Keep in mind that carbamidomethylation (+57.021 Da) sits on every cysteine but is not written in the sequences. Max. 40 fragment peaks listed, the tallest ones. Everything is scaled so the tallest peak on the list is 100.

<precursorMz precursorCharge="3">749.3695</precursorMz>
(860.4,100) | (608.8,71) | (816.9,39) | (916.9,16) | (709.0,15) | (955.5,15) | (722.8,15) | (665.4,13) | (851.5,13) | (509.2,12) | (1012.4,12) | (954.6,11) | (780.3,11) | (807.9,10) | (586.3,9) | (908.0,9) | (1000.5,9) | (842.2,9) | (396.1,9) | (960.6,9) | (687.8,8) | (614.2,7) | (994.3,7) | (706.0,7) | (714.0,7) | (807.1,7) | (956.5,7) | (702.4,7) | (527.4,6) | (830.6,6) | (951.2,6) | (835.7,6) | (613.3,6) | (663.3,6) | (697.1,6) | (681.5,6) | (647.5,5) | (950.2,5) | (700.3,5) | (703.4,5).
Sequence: [Gln->pyro-Glu]-QGTGSLSESSIPSISDTSTPRR
Posterior probability: 90%
Molecular formula: C91H152N28O38
Theoretical neutral mass: 2245.0822 Da
Bond coverage: 7 of 21
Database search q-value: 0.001
Neutral mass: 2245.087 Da
Stretches of unproven order: Q1-G4, E8-S9, P12-R22
Fragment ions: 396.1 b(5)-18, 509.2 b(6)-18, 527.4 b(6), 586.3 a(7), 608.8 y(11)(2+), 614.2 b(7), 665.4 y(12)(2+), 709.0 y(13)(2+), 807.1 b(17)-18(2+), 816.9 y(15)(2+), 860.4 y(16)(2+), 908.0 y(17)-18(2+), 916.9 y(17)(2+), 960.6 y(18)(2+), 1012.4 b(11)-18

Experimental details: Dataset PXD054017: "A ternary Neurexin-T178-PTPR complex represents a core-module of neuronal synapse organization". Species in the dataset: Mus musculus and Rattus norvegicus. The sample was digested using trypsin. Frag. method: CID. Fragment m/z values are accurate only to about 0.5.